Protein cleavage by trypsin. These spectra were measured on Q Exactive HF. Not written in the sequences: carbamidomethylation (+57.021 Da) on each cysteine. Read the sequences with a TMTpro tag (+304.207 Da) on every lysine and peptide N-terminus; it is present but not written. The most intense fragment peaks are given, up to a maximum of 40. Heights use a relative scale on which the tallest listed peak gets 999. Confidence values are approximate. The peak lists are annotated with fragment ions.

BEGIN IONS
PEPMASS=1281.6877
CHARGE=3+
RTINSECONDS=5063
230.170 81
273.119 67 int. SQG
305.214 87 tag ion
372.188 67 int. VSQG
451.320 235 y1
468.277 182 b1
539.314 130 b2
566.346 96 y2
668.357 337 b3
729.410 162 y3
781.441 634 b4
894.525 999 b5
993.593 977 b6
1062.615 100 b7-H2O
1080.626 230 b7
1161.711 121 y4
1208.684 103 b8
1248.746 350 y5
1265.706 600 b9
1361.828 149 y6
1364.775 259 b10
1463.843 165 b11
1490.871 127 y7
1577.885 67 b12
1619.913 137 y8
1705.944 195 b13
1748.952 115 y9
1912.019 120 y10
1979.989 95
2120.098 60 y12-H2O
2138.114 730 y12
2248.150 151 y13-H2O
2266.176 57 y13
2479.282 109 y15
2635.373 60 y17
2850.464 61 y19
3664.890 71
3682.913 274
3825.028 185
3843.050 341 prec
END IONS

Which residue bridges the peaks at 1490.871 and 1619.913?
The observed gap, 129.042, agrees with the residue mass of glutamate (E), 129.043.

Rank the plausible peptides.
YAELLVSQGVVNQPEYEEEISKYDK (almost certain)